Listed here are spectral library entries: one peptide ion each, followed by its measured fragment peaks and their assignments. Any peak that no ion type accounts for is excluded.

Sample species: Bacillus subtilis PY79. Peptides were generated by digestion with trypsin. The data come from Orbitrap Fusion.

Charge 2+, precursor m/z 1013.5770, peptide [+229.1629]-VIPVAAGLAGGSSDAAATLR
158.0927 2 y1-NH3
169.1340 6 internal PV-CO
175.1193 12 y1
197.1289 4 internal PV
230.1708 56 cleaved tag
268.1663 9 internal PVA
271.1775 3 y2-NH3
288.2036 2 y2
301.2445 48 a1
313.1875 2 internal AAGL
329.2395 100 b1
339.2036 4 internal PVAA
372.2251 2 y3-NH3
396.2256 4 internal PVAAG
414.3291 15 a2
442.3241 53 b2
460.2899 2 y4
509.3094 3 internal PVAAGL
531.3266 2 y5
539.3779 3 b3
602.3641 49 y6
610.4509 5 a4
638.4460 10 b4
700.3646 2 y7-NH3
709.4828 8 b5
717.3914 2 y7
780.5220 4 b6
804.4209 2 y8
837.5417 8 b7
948.4753 4 y10
950.6273 4 b8
1005.4982 10 y11
1021.6639 3 b9
1076.5353 14 y12
1189.6180 4 y13
1246.6418 13 y14
1317.6774 12 y15
1388.7144 11 y16
1487.7870 2 y17
1566.8262 3 y18-H2O
1584.8363 46 y18
1697.9227 7 y19
Estimated probability: 99%

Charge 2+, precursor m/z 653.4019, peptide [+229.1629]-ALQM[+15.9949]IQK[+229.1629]
230.1708 58 cleaved tag
273.2133 15 a1
301.2083 28 b1
376.2770 18 y1
386.2975 11 a2
414.2928 23 b2
487.3101 4 y2-NH3
504.3361 17 y2
514.3568 9 a3
542.3517 23 b3
617.4207 12 y3
621.4047 100 precursor-CH4SO^2
625.3894 17 b4-CH4SO
689.3892 2 b4
700.4576 22 y4-CH4SO
738.4741 13 b5-CH4SO
828.5162 13 y5-CH4SO
866.5316 7 b6-CH4SO
941.6006 16 y6-CH4SO
1305.7981 14 precursor
Estimated probability: 99%

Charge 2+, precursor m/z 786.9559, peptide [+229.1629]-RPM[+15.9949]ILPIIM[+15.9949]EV
229.1183 13 y2-H2O
230.1703 31 cleaved tag
330.1666 6 y3-CH4SO
386.2718 11 b1
394.1646 6 y3
533.8369 27 b7^2
679.4467 6 b4-CH4SO
792.5314 20 b5-CH4SO
828.5334 11 a5
839.5010 6 b5-NH3
856.5299 42 b5
889.5845 81 b6-CH4SO
953.5906 56 b6
1002.6679 100 b7-CH4SO
1038.6704 52 a7
1066.6656 23 b7
1115.7499 16 b8-CH4SO
1151.7550 25 a8
1179.7543 26 b8
1262.7797 17 b9-CH4SO
Estimated probability: 99%

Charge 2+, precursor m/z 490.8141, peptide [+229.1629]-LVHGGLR
110.0713 33 imm(H)
158.0925 6 y1-NH3
175.1190 22 y1
230.1704 30 cleaved tag
315.2598 11 a1
343.2548 20 b1
365.1939 4 internal HGGL
385.2201 4 y4-NH3
402.2468 6 y4
414.3285 3 a2
442.3236 24 b2
482.3030 3 precursor-NH3^2
522.2796 6 y5-NH3
539.3064 12 y5
551.3884 6 a3
579.3830 20 b3
636.4046 21 b4
638.3748 17 y6
693.4263 44 b5
980.6218 100 precursor
Estimated probability: 99%